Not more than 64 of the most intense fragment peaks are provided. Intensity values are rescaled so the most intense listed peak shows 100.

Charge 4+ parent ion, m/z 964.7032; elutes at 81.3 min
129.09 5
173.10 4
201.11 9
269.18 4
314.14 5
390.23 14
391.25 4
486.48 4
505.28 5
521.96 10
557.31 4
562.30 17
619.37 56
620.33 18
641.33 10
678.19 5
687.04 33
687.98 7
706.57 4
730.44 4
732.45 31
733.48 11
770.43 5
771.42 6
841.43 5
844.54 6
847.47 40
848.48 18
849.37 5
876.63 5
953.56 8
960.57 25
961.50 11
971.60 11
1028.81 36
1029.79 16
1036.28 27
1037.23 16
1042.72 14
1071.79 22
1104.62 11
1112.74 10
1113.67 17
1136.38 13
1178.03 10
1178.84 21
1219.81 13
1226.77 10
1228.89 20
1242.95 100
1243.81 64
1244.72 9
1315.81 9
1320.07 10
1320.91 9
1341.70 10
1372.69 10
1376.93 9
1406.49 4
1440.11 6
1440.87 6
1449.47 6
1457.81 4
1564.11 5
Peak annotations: 1242.95 [b23++]; 619.37 [y7]; 847.47 [y9]; 1028.81 [b19++]; 687.04 [y15++]; 732.45 [y8]; 1036.28 [y22++]; 960.57 [y10]; 1071.79 [y23++]; 620.33 [y7 isotope]; 848.48 [y9 isotope]; 562.30 [y6]; 1113.67 [b10]; 390.23 [y4]; 1136.38 [y24++]; 961.50 [y10 isotope]; 1104.62 [y12]; 971.60 [b8]; 733.48 [y8 isotope]; 1178.03 [b22++]; 1320.07 [b25++]; 521.96 [b9++]; 1341.70 [b12]; 1226.77 [b11]; 1112.74 [b21++]; 1372.69 [y15]; 201.11 [b2]; 1315.81 [y27++]; 1376.93 [b26++]; 953.56 [b8-H2O]; 505.28 [y5]; 314.14 [b3]; 1564.11 [y32++]; 173.10 [a2]; 730.44 [b6]; 391.25 [y4 isotope]; 486.48 [b8++]
ID: AELMERLQAALDDEEAGGRPAMEPGNGSLDLGGDSAGR - almost certain, 99%
Molecular formula: C156H255N49O61S2
Precursor mass error: +1.0 ppm
Bonds covered: 24 of 37
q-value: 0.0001
From protein: Heterogeneous nuclear ribonucleoprotein U (HNRNPU, Q00839)
Taxon: Homo sapiens
Neutral mass: 3854.784 Da
Order not fixed by the main ion series: A1-E2, M4-R6, L7-Q8, D13-E14, G17-R19, P20-A21, P24-G25, G27-S28, S35-R38

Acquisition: This sample is of Homo sapiens origin. Recorded for this sample: strain: HEK293T; material: cells; extract: GFP-Trap immunoprecipitate, on-bead tryptic digest. Proteins were cut into peptides with trypsin. Instrument: Orbitrap Fusion (fragmentation by HCD). MS2 resolution: low (0.5 m/z tolerance).